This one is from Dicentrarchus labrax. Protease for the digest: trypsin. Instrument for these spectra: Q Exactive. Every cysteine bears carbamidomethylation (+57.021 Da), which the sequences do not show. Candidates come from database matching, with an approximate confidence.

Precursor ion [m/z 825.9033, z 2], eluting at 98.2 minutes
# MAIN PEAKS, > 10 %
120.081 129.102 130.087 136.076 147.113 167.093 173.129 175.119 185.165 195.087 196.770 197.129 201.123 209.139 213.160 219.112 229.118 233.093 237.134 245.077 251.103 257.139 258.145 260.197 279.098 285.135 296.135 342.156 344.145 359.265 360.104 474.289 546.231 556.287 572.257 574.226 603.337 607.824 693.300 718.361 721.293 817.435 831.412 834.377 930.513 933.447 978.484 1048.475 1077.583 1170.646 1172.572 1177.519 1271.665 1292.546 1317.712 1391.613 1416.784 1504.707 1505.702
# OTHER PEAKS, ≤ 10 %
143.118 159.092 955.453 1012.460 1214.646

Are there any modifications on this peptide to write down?
No, nothing to report.

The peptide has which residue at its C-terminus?
Lysine [K].

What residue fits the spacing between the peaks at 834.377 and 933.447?
The interval measures 99.070 and matches valine (V), residue mass 99.068.

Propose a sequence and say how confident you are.
DYTGHFLVDEDVLK
Posterior probability: 99%

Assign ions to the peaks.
{"y1": 147.113, "y1-H2O": 129.102, "a2": 251.103, "y8": 930.513, "y9": 1077.583, "b11": 1292.546, "y2": 260.197, "b6": 721.293, "b5": 574.226, "y1-NH3": 130.087, "b7": 834.377, "y5": 603.337, "imm. Y": 136.076, "y7": 817.435, "imm. F": 120.081, "b8": 933.447, "b2": 279.098, "b9": 1048.475, "y6": 718.361, "y3": 359.265, "b12": 1391.613, "a5": 546.231, "internal DED": 360.104, "y10²⁺": 607.824, "a6": 693.300, "internal DE": 245.077, "b10": 1177.519, "internal TGH": 296.135, "internal VDE": 344.145, "b13 isotope": 1505.702, "internal GHF": 342.156, "internal GH": 195.087, "y11": 1271.665, "internal GH-CO": 167.093, "internal HF": 285.135, "internal LV-CO": 185.165, "y4": 474.289, "internal HF-CO": 257.139, "b13": 1504.707, "internal LV": 213.160, "y10": 1214.646}

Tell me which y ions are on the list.
y1, y2, y3, y4, y5, y6, y7, y8, y9, y10 and y11.